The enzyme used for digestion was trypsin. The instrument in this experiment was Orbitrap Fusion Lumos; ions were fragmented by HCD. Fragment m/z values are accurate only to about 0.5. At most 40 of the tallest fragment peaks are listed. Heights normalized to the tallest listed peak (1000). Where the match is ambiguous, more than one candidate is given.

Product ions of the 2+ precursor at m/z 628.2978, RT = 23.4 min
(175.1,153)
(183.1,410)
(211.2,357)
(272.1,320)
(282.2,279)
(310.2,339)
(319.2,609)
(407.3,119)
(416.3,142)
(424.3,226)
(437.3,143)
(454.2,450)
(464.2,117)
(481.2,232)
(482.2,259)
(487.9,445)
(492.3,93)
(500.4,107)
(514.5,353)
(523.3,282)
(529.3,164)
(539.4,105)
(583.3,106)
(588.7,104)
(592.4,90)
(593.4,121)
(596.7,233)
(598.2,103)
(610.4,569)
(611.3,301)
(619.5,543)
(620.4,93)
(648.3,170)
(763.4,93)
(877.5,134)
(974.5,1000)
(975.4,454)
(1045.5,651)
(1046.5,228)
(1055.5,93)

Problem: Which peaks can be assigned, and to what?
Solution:
175.1  y1
183.1  a2
211.2  b2
272.1  y2-NH3
282.2  b3
487.9  y8++
523.3  y9++
529.3  y4-H2O
619.5  precursor-H2O++
648.3  y5
763.4  y6
877.5  y7
974.5  y8
975.4  y8 isotope
1045.5  y9
1046.5  y9 isotope

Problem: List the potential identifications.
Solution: PIAPNDTEENR
ID confidence: 99%
Could also be: nothing close

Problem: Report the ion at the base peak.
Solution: That's y8 at m/z 974.5, in other words the last 8 residues (PNDTEENR), charge 1+.

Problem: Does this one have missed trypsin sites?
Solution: No missed cleavages.

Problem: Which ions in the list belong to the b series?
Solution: b2 and b3.